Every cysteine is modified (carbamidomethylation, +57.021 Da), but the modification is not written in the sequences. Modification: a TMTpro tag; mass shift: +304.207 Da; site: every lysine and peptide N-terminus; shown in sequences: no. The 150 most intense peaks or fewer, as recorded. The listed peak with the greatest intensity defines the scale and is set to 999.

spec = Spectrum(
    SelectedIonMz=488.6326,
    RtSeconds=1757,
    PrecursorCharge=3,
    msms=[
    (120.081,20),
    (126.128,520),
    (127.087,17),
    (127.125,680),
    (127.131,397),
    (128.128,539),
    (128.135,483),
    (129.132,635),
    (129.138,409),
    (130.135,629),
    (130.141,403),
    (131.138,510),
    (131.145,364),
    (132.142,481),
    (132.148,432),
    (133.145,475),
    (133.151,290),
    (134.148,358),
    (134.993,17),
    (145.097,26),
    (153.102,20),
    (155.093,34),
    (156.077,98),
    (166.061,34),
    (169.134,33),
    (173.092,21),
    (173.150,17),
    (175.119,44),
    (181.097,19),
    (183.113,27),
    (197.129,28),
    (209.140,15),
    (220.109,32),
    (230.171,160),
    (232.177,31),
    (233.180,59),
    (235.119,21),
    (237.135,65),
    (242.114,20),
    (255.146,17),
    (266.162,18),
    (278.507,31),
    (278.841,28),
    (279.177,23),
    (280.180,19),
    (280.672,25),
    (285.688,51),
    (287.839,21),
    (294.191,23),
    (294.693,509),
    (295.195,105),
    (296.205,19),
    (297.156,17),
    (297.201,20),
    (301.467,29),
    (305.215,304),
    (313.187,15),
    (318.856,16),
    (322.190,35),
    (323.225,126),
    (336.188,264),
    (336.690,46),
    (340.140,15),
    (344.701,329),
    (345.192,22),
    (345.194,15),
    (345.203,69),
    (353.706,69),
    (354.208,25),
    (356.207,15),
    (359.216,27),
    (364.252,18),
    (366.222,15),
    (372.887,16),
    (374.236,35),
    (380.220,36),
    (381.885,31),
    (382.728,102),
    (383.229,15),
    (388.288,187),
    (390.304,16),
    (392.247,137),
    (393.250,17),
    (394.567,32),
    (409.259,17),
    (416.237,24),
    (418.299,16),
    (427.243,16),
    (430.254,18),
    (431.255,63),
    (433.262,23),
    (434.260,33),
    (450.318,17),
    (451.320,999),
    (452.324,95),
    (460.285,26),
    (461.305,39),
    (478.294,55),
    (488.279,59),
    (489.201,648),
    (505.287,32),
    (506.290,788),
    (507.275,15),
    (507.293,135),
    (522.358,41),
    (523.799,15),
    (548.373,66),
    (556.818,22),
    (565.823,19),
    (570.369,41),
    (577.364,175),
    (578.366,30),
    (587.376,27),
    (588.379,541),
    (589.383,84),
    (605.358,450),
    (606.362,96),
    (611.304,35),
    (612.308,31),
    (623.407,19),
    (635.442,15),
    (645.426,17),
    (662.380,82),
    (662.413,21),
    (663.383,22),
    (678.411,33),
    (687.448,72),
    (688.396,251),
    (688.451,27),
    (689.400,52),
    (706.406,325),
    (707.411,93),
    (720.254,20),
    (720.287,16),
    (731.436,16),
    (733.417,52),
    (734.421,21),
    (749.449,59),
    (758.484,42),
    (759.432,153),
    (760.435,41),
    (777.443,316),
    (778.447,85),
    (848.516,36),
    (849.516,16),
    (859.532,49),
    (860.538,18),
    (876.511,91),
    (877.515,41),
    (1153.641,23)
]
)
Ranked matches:
#1 SNVTAVHK (confidence 99%)
PTMs: only the fixed ones
Molecular formula: C52[13C]14H112N14[15N]4O18
Calculated monoisotopic mass: 1462.8753 Da
Precursor error: +0.5 ppm
Intensity explained: 77%
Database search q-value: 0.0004
From protein: Isocitrate dehydrogenase [NAD] subunit alpha, mitochondrial (Idh3a, Q9D6R2)
Residues: 193-200
Protein's organism: Mus musculus
Peak assignments:
451.320 y1 +K
588.379 y2 +H
294.693 y2++
687.448 y3 +V
758.484 y4 +A
859.532 y5 +T
392.247 b1 +S
506.290 b2 +N
605.358 b3 +V
706.406 b4 +T
777.443 b5 +A
876.511 b6 +V
570.369 y2-H2O
688.396 b4-H2O
759.432 b5-H2O
364.252 a1
478.294 a2
577.364 a3
678.411 a4
749.449 a5
848.516 a6
145.097 internal TA-CO
173.092 internal TA
209.140 internal VH-CO
237.135 internal VH
305.215 cleaved tag
126.128 tag reporter
127.125 tag reporter
127.131 tag reporter
128.128 tag reporter
128.135 tag reporter
129.132 tag reporter
129.138 tag reporter
130.135 tag reporter
130.141 tag reporter
131.138 tag reporter
131.145 tag reporter
132.142 tag reporter
132.148 tag reporter
133.145 tag reporter
133.151 tag reporter
134.148 tag reporter
295.195 y2++ isotope
393.250 b1 isotope
452.324 y1 isotope
507.293 b2 isotope
578.366 a3 isotope
589.383 y2 isotope
606.362 b3 isotope
688.451 y3 isotope
689.400 b4-H2O isotope
707.411 b4 isotope
760.435 b5-H2O isotope
778.447 b5 isotope
849.516 a6 isotope
860.538 y5 isotope
877.515 b6 isotope

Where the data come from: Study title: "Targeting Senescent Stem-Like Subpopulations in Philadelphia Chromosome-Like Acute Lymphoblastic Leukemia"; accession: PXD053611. Organism(s): Mus musculus. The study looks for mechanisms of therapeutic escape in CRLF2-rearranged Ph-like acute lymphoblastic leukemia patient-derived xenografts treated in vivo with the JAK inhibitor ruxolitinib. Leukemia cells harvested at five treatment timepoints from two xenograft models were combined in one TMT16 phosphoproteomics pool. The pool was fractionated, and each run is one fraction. The sample: run type: fraction series; material: leukemia cells from xenograft; health: CRLF2-rearranged Ph-like B-cell acute lymphoblastic leukemia; treatment: ruxolitinib in vivo; extract: TiO2 phosphopeptide enrichment; mixed channels: ruxolitinib 0, 3, 7, 28, 56 days in two xenograft models; fraction: 13. enzyme=trypsin. Instrument: Q Exactive HF (fragmentation by HCD).